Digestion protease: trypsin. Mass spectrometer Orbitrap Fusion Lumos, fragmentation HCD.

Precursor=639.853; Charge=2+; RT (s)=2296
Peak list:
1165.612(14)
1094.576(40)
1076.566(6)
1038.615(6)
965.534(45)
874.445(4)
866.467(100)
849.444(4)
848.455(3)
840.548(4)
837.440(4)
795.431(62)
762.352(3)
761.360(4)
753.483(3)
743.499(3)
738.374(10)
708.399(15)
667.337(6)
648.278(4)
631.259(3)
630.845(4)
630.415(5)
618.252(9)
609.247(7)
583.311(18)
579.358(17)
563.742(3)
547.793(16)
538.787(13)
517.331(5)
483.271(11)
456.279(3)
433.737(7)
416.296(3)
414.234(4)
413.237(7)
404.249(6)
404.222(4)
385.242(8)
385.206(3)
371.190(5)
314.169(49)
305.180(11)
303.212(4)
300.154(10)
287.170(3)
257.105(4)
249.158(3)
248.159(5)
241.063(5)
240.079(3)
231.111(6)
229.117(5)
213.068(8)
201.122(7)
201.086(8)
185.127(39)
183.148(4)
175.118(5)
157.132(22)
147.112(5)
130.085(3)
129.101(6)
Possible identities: {"LAEVASEYLRK": "high"}
PTMs: none
Calculated monoisotopic mass: 1277.6980 Da
Explained intensity: 77%
Bonds covered: 10 of 10
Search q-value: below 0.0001
Peak labels:
147.11  y1
303.21  y2
416.30  y3
579.36  y4
708.40  y5
795.43  y6
866.47  y7
433.74  y7++
965.53  y8
483.27  y8++
1094.58  y9
547.79  y9++
1165.61  y10
583.31  y10++
185.13  b2
314.17  b3
413.24  b4
129.10  y1-H2O
130.09  y1-NH3
848.46  y7-H2O
849.44  y7-NH3
1076.57  y9-H2O
538.79  y9-H2O++
157.13  a2
385.24  a4
630.85  parent-H2O++
201.09  internal-AE
201.12  internal-EV-CO
229.12  internal-EV
300.15  internal-AEV
371.19  internal-AEVA